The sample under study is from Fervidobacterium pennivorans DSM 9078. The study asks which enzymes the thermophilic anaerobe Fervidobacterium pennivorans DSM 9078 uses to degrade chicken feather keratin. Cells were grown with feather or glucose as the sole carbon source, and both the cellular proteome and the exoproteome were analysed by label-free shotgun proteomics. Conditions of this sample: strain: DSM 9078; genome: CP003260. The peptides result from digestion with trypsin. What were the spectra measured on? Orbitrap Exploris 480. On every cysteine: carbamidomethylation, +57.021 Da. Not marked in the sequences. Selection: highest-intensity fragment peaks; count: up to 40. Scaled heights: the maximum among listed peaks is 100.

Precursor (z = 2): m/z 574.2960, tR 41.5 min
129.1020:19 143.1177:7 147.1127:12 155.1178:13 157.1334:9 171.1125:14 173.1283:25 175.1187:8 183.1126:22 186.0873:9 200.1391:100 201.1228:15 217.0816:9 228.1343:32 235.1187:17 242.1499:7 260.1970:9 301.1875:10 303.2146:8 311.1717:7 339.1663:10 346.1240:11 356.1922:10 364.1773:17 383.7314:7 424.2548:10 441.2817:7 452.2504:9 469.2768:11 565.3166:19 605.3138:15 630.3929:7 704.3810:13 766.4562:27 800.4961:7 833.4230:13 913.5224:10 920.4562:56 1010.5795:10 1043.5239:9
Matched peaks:
- y1-H2O, 129.1020
- y1, 147.1127
- a2, 200.1391
- b2, 228.1343
- y2, 260.1970
- int SEE, 346.1240
- y5, 605.3138
- y6, 704.3810
- y7, 833.4230
- y8, 920.4562
Rank 1: NLSEVSEEIK
Match confidence: 99%
Modifications: none; Calculated mass: 1146.5768 Da; Precursor error: +0.5 ppm; Bond coverage: 6 of 9; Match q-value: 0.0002; Species: Fervidobacterium pennivorans; Measured neutral mass: 1146.577 Da